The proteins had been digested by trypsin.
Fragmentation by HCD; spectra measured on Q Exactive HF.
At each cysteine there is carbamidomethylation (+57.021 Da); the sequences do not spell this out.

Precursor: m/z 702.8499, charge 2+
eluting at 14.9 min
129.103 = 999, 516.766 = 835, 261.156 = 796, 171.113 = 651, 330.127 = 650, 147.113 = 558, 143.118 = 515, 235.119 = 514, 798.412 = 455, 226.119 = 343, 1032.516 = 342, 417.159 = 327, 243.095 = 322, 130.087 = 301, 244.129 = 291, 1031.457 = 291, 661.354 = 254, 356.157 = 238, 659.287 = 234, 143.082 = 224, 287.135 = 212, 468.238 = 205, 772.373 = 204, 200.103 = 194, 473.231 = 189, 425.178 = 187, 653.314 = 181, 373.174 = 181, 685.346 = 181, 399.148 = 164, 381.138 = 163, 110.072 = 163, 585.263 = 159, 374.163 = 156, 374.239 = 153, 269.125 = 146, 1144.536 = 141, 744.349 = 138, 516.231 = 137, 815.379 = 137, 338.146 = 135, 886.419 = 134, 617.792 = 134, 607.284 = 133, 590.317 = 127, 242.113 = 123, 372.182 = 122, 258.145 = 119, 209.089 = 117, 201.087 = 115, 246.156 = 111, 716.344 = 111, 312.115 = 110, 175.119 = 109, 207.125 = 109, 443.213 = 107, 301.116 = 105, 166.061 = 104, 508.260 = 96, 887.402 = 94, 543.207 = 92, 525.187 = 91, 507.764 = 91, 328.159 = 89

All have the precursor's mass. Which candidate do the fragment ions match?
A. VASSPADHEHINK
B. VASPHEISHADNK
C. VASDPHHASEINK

Option C.

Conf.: very strong
Peak identities: 110.072: imm(H) | 129.103: y1-H2O | 130.087: y1-NH3 | 143.118: a2 | 147.113: y1 | 171.113: b2 | 207.125: int(PH-CO) | 235.119: int(PH) | 244.129: y2-NH3 | 258.145: b3 | 261.156: y2 | 373.174: b4 | 374.239: y3 | 425.178: int(HASE) | 443.213: int(PHHA) | 468.238: y8++ | 507.764: y9-H2O++ | 516.231: b10++ | 516.766: y9++ | 590.317: y5 | 607.284: b6 | 617.792: y11++ | 653.314: y12++ | 659.287: int(PHHASE) | 661.354: y6 | 716.344: a7 | 744.349: b7 | 798.412: y7 | 815.379: b8 | 1031.457: b10 | 1032.516: y9 | 1144.536: b11